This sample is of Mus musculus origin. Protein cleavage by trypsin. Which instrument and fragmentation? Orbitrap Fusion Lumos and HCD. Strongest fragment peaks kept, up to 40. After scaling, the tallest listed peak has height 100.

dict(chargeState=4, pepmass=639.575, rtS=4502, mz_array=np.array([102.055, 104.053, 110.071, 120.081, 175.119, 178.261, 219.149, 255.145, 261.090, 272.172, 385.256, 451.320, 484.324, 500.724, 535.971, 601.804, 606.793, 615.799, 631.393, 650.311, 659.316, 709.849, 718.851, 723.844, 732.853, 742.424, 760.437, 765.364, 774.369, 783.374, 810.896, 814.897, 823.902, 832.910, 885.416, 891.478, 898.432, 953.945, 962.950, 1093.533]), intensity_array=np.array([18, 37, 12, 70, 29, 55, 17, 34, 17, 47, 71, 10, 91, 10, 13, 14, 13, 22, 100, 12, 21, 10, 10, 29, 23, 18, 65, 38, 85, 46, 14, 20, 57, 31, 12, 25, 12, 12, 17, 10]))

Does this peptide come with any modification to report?
Yes, the peptide bears a TMTpro tag on K5.

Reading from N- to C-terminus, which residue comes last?
R, that is, arginine.

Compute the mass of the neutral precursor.
The calculation (m/z − 1.00728) × 4 returns 2554.271 Da.

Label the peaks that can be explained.
y1+ +R = 175.119 | y2+ +P = 272.172 | y3+ +L = 385.256 | y4+ +V = 484.324 | y5+ +F = 631.393 | y6+ +E = 760.437 | y7+ +M = 891.478 | b7+ = 1093.533 | b8++ +H = 615.799 | b9++ +S = 659.316 | b10++ +F = 732.853 | b11++ +T = 783.374 | b12++ +V = 832.910 | b13++ +M = 898.432 | b14++ +E = 962.950 | y2-NH3+ = 255.145 | y6-H2O+ = 742.424 | b8-H2O++ = 606.793 | b9-H2O++ = 650.311 | b10-H2O++ = 723.844 | b11-H2O++ = 774.369 | b12-H2O++ = 823.902 | b14-H2O++ = 953.945 | a1+ = 102.055 | int ME = 261.090 | imm. M = 104.053 | imm. H = 110.071 | imm. F = 120.081

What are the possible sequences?
ESGEK[TMTpro]EEHSFTVMEFVLPR, secure, 99%

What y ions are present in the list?
y1, y2, y3, y4, y5, y6 and y7.

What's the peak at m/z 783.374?
mz=783.374; ion=b11++; description=the first 11 residues (ESGEKEEHSFT), charge 2+

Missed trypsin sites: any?
1 missed: after K5.

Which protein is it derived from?
Murinoglobulin-1 (Mug1, P28665), residues 210 to 228.